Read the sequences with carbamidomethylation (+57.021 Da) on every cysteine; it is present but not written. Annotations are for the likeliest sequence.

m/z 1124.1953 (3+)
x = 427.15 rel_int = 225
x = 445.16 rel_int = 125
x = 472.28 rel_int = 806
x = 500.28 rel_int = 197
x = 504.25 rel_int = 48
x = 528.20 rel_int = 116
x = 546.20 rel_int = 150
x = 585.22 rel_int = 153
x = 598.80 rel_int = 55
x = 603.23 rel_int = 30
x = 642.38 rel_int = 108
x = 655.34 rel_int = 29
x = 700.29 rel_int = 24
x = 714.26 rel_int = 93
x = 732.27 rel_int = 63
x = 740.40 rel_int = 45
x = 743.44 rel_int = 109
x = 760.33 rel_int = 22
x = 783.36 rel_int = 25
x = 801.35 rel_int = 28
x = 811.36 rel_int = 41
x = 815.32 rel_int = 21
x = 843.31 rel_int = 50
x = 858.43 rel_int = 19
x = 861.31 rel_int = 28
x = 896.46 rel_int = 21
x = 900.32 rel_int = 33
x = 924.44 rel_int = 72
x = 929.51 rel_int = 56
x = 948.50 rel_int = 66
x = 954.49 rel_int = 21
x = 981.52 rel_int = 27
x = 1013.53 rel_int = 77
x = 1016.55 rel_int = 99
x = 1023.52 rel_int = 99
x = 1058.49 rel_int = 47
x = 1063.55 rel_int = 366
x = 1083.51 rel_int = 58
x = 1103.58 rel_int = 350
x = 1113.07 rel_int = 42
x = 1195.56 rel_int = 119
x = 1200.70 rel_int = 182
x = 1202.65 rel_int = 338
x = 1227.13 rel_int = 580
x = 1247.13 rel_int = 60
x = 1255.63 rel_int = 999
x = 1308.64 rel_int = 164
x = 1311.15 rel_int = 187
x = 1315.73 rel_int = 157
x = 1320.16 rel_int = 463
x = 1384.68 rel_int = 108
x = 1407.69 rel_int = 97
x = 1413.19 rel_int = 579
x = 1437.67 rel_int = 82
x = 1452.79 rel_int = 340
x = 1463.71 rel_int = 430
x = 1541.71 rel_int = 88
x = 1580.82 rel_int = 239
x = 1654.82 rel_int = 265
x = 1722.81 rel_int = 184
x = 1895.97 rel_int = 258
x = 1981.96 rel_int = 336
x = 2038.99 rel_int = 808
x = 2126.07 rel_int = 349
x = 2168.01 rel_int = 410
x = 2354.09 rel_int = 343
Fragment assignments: y4 472.28, y6 642.38, y7 743.44, y8 929.51, y9 1016.55, y10 1103.58, y11 1202.65, y12 1315.73, y13 1452.79, y14 1580.82, y17 1895.97, y17²⁺ 948.50, y19 2126.07, y19²⁺ 1063.55, y20²⁺ 1113.07, y22²⁺ 1227.13, y23²⁺ 1255.63, y24²⁺ 1320.16, y25²⁺ 1384.68, y26²⁺ 1413.19, y27²⁺ 1463.71, b4 445.16, b5 546.20, b6 603.23, b7 732.27, b8 861.31, y16-NH3²⁺ 896.46, y23-NH3²⁺ 1247.13, y24-H2O²⁺ 1311.15, b4-H2O 427.15, b5-H2O 528.20, b6-H2O 585.22, b7-H2O 714.26, b8-H2O 843.31, b9-H2O 900.32
Match: [Formyl]-AESETGEEGPMVTESDIQHIVSSWTGIPVEK
Conf.: 60%
Other candidates: AES[Formyl]ETGEEGPMVTESDIQHIVSSWTGIPVEK (25%)
Positional isomers that this scan does not fully resolve.
Protein's organism: Arabidopsis thaliana
Neutral mass: 3369.564 Da

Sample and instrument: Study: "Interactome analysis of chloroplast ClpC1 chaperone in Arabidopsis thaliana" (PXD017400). The material is from Arabidopsis thaliana. The sample: material: rosette leaf, StrepTactin affinity eluate. Digestion of the proteins employed trypsin. The instrument in this experiment was Q Exactive.